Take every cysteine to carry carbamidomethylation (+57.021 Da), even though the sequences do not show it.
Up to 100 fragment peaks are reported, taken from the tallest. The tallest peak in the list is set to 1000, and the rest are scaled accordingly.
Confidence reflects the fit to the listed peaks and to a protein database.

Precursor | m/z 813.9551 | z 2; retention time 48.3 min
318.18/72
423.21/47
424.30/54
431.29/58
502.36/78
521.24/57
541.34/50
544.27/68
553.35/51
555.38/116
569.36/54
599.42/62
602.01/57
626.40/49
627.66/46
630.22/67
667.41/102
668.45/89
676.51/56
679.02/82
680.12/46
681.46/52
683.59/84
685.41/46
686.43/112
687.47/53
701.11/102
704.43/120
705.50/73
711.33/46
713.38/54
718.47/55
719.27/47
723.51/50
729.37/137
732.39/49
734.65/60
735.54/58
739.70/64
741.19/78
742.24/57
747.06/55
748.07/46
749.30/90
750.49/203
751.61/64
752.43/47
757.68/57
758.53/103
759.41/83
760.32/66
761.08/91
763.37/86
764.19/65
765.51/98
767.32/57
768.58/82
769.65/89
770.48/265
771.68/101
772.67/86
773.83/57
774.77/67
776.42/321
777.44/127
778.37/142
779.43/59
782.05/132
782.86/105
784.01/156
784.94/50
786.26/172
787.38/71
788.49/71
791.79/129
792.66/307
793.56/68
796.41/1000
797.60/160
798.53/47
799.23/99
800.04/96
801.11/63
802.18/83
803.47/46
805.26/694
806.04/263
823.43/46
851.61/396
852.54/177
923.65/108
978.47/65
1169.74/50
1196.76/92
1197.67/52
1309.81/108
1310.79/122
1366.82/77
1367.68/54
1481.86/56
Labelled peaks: y3 +GNK (318.18); y4 +L (431.29); y7 +PTF (776.42); y8 +F (923.65); b6 (704.43); b7 +F (851.61); b10 +PTF (1196.76); b11 +L (1309.81); b12 +G (1366.82); y7-H2O (758.53); b6-H2O (686.43); a6 (676.51); precursor-H2O++ (805.26); y7 isotope (777.44); b7 isotope (852.54); b10 isotope (1197.67); b12 isotope (1367.68)
Peptide candidates:
1. TGRLYLFPTFLGNK (confidence 0.99)
Formula: C78H119N19O19 | Calculated mass: 1625.8930 Da | Precursor error: +1.6 ppm | Intensity explained: 26% | Observed mass: 1625.896 Da | Order not shown by the fragments: T1-L6, P8-F10, N13-K14

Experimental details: Experimental condition: run type: standard; material: synthetic tryptic peptide pool. The instrument was Orbitrap Fusion ETD, and the fragmentation method was CID. MS2 resolution: low (0.5 m/z tolerance). Sample: chemically synthesised peptides.